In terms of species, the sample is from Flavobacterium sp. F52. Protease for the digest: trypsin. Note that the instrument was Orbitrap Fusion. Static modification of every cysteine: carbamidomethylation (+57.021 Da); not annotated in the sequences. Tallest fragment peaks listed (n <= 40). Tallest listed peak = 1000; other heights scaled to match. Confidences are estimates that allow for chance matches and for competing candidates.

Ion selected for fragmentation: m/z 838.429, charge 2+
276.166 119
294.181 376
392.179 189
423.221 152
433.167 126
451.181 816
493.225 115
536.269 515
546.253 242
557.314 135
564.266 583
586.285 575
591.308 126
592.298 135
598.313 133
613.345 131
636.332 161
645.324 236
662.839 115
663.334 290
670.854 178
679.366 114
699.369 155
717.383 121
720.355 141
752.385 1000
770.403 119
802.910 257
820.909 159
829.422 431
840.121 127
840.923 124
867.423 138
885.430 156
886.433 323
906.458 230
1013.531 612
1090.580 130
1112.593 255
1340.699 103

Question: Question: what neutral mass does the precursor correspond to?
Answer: 1674.843 Da = 2 × (m/z − 1.00728).

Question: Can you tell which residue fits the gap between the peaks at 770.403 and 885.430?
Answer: The gap is 115.027, which matches aspartate (D), residue mass 115.027.

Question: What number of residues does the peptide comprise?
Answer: Its length is 14 residues.

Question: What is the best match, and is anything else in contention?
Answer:
#1 ATYDLVKDAIYEFK: almost certain, 99%

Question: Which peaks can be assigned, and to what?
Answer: 294.181 y2; 392.179 int(YDL); 423.221 y3; 433.167 b4-H2O; 451.181 b4; 493.225 int(TYDL); 536.269 a5; 546.253 b5-H2O; 564.266 b5; 586.285 y4; 613.345 y10++; 645.324 b6-H2O; 663.334 b6; 670.854 y11++; 699.369 y5; 752.385 y12++; 770.403 y6; 802.910 y13++; 829.422 precursor-H2O++; 867.423 y7-H2O; 885.430 y7; 906.458 b8; 1013.531 y8; 1090.580 b10; 1112.593 y9; 1340.699 y11

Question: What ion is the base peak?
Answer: m/z 752.385 is assigned as y12++, that is, the last 12 residues (YDLVKDAIYEFK), charge 2+.

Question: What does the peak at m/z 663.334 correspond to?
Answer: m/z 663.334: b6, the first 6 residues (ATYDLV), charge 1+.